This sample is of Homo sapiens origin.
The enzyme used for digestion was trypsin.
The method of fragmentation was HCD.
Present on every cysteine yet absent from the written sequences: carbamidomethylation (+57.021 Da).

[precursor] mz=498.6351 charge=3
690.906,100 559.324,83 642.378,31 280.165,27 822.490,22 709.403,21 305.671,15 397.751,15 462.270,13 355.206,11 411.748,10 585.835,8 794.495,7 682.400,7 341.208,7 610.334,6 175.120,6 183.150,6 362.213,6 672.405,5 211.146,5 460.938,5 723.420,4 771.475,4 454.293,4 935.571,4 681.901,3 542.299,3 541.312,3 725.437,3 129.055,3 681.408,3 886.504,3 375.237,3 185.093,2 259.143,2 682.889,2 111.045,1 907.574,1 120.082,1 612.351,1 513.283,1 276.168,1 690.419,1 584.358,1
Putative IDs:
* IPLQRN(+0.98)VIPSVTR (95%)
Mods: deamidation on N6
Calculated monoisotopic mass: 1492.8726 Da
Precursor error: +7.3 ppm
Backbone bonds with an ion: 11 of 12
Protein match: Mitochondrial genome maintenance exonuclease 1 (MGME1, Q9BQP7)
Order not fixed by the main ion series: Q4-R5
Ion assignments: {"175.120": "y1", "183.150": "a2", "185.093": "internal PS", "211.146": "b2", "259.143": "y2-NH3", "276.168": "y2", "280.165": "y5²⁺", "362.213": "b6²⁺", "375.237": "y3", "411.748": "b7²⁺", "460.938": "y12³⁺", "462.270": "y4", "513.283": "internal LQRN(+0.98)", "541.312": "y5-H2O", "542.299": "y5-NH3", "559.324": "y5", "585.835": "y10²⁺", "610.334": "internal PLQRN(+0.98)", "642.378": "y11²⁺", "672.405": "y6", "681.901": "y12-H2O²⁺", "690.906": "y12²⁺", "709.403": "internal PLQRN(+0.98)V", "723.420": "b6", "771.475": "y7", "794.495": "a7", "822.490": "b7", "886.504": "y8", "907.574": "a8", "935.571": "b8"}